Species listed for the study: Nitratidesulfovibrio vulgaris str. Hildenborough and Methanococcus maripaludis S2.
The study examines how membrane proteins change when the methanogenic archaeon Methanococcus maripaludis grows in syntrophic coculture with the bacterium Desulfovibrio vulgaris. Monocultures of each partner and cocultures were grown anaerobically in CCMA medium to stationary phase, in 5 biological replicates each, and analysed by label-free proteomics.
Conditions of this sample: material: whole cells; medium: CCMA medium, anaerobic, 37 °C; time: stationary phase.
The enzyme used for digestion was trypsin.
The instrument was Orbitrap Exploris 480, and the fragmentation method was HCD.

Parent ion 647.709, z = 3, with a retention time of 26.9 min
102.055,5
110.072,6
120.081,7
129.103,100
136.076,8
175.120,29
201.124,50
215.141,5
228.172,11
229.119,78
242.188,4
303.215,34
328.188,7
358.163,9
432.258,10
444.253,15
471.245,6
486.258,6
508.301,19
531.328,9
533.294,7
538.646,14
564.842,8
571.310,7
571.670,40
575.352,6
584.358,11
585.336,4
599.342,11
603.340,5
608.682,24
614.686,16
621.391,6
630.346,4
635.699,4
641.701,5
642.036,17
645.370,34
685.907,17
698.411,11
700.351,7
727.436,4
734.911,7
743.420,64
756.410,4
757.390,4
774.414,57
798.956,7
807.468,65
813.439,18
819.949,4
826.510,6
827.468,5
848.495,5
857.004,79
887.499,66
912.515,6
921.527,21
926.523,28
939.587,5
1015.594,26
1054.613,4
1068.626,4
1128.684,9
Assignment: VEVKDELLKLENVEKR
Match confidence: 0.50
Alternatives: VEVKDEIIKLENVEKR, probability 0.50
Neutral mass: 1940.105 Da
Fragment ions for the first candidate: 175.120: y1 | 303.215: y2 | 432.258: y3 | 531.328: y4 | 645.370: y5 | 774.414: y6 | 887.499: y7 | 444.253: y7²⁺ | 1015.594: y8 | 508.301: y8²⁺ | 1128.684: y9 | 564.842: y9²⁺ | 621.391: y10²⁺ | 685.907: y11²⁺ | 743.420: y12²⁺ | 807.468: y13²⁺ | 538.646: y13³⁺ | 857.004: y14²⁺ | 571.670: y14³⁺ | 921.527: y15²⁺ | 614.686: y15³⁺ | 229.119: b2 | 328.188: b3 | 571.310: b5 | 700.351: b6 | 813.439: b7 | 926.523: b8 | 1054.613: b9 | 584.358: b10²⁺ | 819.949: b14²⁺ | 756.410: y6-H2O | 757.390: y6-NH3 | 734.911: y12-NH3²⁺ | 798.956: y13-NH3²⁺ | 848.495: y14-NH3²⁺ | 912.515: y15-H2O²⁺ | 575.352: b10-H2O²⁺ | 201.124: a2 | 641.701: prec-H2O³⁺ | 642.036: prec-NH3³⁺ | 228.172: int(VK) | 242.188: int(LK) | 358.163: int(DEL) | 471.245: int(DELL) | 486.258: int(KDEL) | 102.055: imm. E